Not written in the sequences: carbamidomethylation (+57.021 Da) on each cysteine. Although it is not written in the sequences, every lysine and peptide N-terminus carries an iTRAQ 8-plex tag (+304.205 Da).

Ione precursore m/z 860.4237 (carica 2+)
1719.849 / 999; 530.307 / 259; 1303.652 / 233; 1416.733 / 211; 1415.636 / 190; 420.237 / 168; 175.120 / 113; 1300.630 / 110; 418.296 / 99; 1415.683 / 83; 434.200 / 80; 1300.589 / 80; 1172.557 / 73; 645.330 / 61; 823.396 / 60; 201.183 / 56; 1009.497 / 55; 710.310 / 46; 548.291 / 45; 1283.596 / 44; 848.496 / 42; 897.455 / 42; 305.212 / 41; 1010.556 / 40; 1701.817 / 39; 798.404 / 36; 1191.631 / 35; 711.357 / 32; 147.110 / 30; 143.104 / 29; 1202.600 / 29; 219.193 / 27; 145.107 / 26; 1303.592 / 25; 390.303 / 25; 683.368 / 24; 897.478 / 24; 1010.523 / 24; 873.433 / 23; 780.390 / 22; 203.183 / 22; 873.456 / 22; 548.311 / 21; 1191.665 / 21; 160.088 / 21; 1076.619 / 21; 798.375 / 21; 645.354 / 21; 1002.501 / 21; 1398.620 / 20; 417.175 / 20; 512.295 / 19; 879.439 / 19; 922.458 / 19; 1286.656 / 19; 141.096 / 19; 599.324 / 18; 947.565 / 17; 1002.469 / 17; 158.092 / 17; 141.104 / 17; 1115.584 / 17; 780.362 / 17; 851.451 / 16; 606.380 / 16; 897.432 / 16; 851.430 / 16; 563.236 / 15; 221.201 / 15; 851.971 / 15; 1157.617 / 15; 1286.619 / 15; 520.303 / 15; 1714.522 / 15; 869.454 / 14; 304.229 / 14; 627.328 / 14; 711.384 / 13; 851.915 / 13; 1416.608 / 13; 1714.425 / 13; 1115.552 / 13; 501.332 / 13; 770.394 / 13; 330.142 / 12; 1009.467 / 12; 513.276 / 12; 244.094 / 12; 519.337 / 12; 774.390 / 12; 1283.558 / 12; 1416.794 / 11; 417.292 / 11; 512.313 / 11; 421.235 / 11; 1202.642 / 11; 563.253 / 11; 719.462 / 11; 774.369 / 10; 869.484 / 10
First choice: DQYSVIFESGDR (confidence 99%)
Modified residues: only the fixed ones; Monoisotopic mass: 1718.8418 Da; Error: -5.2 ppm; Explained intensity: 48%; Species: Mus musculus; Neutral mass: 1718.833 Da; Order not fixed by the main ion series: S9-D11
Peak assignments:
y(1)-NH3: 158.09
y(1): 175.12
cleaved tag: 305.21
y(3)-NH3: 330.14
y(4)-NH3: 417.18
b(1): 420.24
y(4): 434.20
a(2): 520.30
b(2): 548.29
y(5): 563.24
a(3): 683.37
y(6): 710.31
b(3): 711.36
a(4): 770.39
b(4)-H2O: 780.39
b(4): 798.40
y(7): 823.40
parent-H2O^2: 851.43
parent-NH3^2: 851.92
b(5)-H2O: 879.44
b(5): 897.46
y(8): 922.46
y(9): 1009.50
b(6): 1010.56
b(7): 1157.62
y(10): 1172.56
y(11)-NH3: 1283.60
b(8): 1286.66
y(11): 1300.63
parent: 1719.85

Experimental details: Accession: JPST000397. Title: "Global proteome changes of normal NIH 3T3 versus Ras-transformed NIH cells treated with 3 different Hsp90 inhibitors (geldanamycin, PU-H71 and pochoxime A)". organism=Mus musculus. Conditions of this sample: material: cultured fibroblast cells; time: 24 h treatment; medium: DMEM with 10% fetal bovine serum; mixed in run: normal NIH-3T3 and Ras-transformed NIH-3T3 cells treated with vehicle (DMSO), geldanamycin, PU-H71 or pochoxime A. The peptides come from proteins digested with trypsin. Data acquired on TripleTOF 5600.